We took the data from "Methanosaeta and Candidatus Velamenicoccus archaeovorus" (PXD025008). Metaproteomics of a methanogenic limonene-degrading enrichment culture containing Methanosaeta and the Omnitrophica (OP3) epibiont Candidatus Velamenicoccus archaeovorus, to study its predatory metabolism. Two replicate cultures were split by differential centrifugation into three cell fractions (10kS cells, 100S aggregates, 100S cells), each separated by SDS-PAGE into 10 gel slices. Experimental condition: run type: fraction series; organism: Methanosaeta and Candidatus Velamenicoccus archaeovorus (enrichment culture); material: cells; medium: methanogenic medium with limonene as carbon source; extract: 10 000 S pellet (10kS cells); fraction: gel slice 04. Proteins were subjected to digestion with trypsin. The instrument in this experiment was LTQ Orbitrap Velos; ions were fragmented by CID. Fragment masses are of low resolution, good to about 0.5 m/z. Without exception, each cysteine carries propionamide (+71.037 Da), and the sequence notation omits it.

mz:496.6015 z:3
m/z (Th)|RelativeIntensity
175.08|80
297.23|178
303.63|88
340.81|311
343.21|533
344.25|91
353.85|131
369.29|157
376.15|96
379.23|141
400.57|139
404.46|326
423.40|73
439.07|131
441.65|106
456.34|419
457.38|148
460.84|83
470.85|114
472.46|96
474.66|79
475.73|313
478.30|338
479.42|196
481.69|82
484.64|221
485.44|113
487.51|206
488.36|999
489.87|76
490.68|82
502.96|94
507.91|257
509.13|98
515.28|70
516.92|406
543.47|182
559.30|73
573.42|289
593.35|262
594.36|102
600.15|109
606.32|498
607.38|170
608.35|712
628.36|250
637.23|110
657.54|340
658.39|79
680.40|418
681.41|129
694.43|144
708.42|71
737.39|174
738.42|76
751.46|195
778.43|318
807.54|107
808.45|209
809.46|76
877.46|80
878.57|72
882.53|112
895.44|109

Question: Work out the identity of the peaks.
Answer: 175.08 = y1; 297.23 = y5++; 340.81 = y6++; 343.21 = y3; 369.29 = b7++; 376.15 = y7++; 456.34 = y4; 457.38 = y4 M+1; 478.30 = b5; 490.68 = prec-H2O+++; 507.91 = b10-H2O++; 516.92 = b10++; 573.42 = b11++; 593.35 = y5; 594.36 = y5 M+1; 606.32 = b6; 607.38 = b6 M+1; 657.54 = b13++; 680.40 = y6; 681.41 = y6 M+1; 737.39 = b7; 738.42 = b7 M+1; 751.46 = y7; 808.45 = b8; 809.46 = b8 M+1; 877.46 = b9-H2O; 882.53 = y8; 895.44 = b9

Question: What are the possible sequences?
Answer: HAGVIQMASHLPAR
Match confidence: almost certain

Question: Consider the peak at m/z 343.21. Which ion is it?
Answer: m/z 343.21 is y3: the last 3 residues (PAR), charge 1+.

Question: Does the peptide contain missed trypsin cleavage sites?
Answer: No missed sites.